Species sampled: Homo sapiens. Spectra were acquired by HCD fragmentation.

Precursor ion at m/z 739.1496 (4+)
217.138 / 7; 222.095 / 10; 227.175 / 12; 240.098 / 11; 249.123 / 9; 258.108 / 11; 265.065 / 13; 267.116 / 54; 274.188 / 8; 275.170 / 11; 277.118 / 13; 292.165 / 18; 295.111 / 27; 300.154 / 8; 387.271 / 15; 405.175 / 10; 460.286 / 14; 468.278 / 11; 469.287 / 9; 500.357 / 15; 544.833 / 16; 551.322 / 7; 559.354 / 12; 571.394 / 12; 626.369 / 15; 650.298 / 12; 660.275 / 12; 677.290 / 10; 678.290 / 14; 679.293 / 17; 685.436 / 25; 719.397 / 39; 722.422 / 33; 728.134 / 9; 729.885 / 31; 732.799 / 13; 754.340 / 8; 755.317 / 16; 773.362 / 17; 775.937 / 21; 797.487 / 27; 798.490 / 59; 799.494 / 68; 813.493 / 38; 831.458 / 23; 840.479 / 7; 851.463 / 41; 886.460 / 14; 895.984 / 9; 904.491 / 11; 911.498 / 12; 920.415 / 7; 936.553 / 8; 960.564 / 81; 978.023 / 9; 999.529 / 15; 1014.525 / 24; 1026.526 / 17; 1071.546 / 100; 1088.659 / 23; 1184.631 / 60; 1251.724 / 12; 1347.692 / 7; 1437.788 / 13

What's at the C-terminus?
It is arginine (R).

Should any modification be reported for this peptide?
Yes. Present: carbamidomethylation on C6.

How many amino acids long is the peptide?
The peptide has 24 residues.

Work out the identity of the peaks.
m/z 274.188: y2
m/z 387.271: y3
m/z 500.357: y4
m/z 571.394: y5
m/z 685.436: y6
m/z 813.493: y7
m/z 960.564: y8
m/z 1088.659: y9
m/z 544.833: y9++
m/z 1251.724: y10
m/z 626.369: y10++
m/z 1437.788: y12
m/z 719.397: y12++
m/z 775.937: y13++
m/z 904.491: y15++
m/z 978.023: y16++
m/z 227.175: b2
m/z 999.529: b8
m/z 831.458: y14-NH3++
m/z 895.984: y15-NH3++
m/z 300.154: LGE internal
m/z 405.175: FEQ internal

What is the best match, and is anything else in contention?
LIKQNC(cam)ELFEQLGEYKFQNALLVR
Probability: 0.90
Other candidates: nothing close

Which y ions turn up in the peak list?
y2, y3, y4, y5, y6, y7, y8, y9, y10, y12, y13, y15 and y16.

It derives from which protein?
Albumin (ALB, P02768), residues 411 to 434.